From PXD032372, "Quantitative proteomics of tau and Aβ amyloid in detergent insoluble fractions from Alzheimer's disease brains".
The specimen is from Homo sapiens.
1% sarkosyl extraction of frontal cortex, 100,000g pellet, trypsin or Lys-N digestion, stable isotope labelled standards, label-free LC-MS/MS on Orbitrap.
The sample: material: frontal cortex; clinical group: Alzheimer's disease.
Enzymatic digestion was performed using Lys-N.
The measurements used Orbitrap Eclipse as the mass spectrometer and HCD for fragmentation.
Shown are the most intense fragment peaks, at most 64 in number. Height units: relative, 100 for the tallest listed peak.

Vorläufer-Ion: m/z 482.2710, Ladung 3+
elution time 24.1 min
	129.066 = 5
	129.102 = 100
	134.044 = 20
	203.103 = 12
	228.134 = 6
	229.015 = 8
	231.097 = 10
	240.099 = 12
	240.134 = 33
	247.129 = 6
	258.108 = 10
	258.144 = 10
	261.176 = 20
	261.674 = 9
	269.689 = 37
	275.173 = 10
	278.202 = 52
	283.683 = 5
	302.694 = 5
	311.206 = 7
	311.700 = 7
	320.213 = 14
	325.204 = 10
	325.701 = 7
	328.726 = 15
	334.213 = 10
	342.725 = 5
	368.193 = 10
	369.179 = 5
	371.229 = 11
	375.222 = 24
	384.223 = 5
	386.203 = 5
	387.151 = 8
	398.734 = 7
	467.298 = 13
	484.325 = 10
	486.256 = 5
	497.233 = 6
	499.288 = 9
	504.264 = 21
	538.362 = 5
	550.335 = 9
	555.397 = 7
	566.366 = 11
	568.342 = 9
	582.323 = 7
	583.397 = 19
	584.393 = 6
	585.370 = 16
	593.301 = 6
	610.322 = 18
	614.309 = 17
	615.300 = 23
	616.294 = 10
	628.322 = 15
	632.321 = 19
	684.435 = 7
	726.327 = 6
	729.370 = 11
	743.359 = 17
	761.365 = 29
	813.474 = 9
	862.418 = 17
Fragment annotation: {"y1": 134.044, "y2": 247.129, "y3": 375.222, "y4": 504.264, "y5": 632.321, "y6": 761.365, "y7": 862.418, "b2^2": 129.102, "b4": 484.325, "b5": 583.397, "b6": 684.435, "b6^2": 342.725, "b7": 813.474, "y4-H2O": 486.256, "y5-H2O": 614.309, "y5-NH3": 615.300, "y6-H2O": 743.359, "b4-NH3": 467.298, "b5-NH3": 566.366, "b5-NH3^2": 283.683, "b6-NH3^2": 334.213, "b7-NH3^2": 398.734, "a5": 555.397, "int TE-CO": 203.103, "int LN": 228.134, "int TE": 231.097, "int EQ-H2O": 240.099, "int EK-H2O": 240.134, "int EQ": 258.108, "int EK": 258.144, "int QEK-H2O": 368.193, "int EKI": 371.229, "int QEK": 386.203, "int EQE": 387.151, "int QEKI": 499.288}
Possible peptides:
- KKLNVTEQEKID [99%]
Mods: none
Chemical formula: C62H109N17O22
Calculated mass: 1443.7933 Da
Precursor mass error: -1.5 ppm
Share of listed intensity explained: 61%
Protein match: Alpha-enolase (ENO1, P06733)
Position in protein: 80-91
Neutral mass: 1443.791 Da